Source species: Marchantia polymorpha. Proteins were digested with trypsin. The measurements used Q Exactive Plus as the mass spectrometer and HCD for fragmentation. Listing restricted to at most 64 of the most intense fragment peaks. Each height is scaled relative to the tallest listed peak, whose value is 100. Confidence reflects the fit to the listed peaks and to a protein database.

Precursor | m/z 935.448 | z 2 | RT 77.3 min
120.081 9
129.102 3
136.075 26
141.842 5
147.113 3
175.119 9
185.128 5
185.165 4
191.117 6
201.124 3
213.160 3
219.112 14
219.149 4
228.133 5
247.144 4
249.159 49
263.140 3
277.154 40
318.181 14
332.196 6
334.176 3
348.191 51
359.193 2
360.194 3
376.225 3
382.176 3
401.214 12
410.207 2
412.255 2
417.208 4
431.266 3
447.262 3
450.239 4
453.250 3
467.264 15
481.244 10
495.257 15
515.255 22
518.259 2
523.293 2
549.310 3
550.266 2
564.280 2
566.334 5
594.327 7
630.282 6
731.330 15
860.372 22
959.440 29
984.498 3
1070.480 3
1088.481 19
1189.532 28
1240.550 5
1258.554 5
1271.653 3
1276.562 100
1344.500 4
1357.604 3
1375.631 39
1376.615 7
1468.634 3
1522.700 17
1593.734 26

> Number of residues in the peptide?
16 residues in total.

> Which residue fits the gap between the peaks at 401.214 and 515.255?
The match is asparagine (N): gap 114.041, residue mass 114.043.

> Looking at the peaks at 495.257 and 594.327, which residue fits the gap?
The residue mass of valine (V) is 99.068, which matches the gap of 99.070.

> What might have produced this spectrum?
YIAFVSTEVETDNPER [almost certain]

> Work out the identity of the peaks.
- y1, 175.119
- y3, 401.214
- y4, 515.255
- y5, 630.282
- y6, 731.330
- y7, 860.372
- y8, 959.440
- y9, 1088.481
- y10, 1189.532
- y11, 1276.562
- y12, 1375.631
- y13, 1522.700
- y14, 1593.734
- b2, 277.154
- b3, 348.191
- b4, 495.257
- b5, 594.327
- y9-H2O, 1070.480
- y11-H2O, 1258.554
- a2, 249.159
- a4, 467.264
- a5, 566.334
- internal-IA, 185.128
- internal-AF-CO, 191.117
- internal-AF, 219.112
- internal-FV-CO, 219.149
- internal-FV, 247.144
- internal-AFV, 318.181
- internal-IAF, 332.196
- internal-FVS, 334.176
- internal-IAFV, 431.266
- immonium F, 120.081
- immonium Y, 136.075

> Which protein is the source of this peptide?
Guanosine nucleotide diphosphate dissociation inhibitor (AXG93_4620s1770, A0A176VYM0), residues 350 to 365.

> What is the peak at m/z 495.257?
m/z 495.257 represents b4, namely the first 4 residues (YIAF), charge 1+.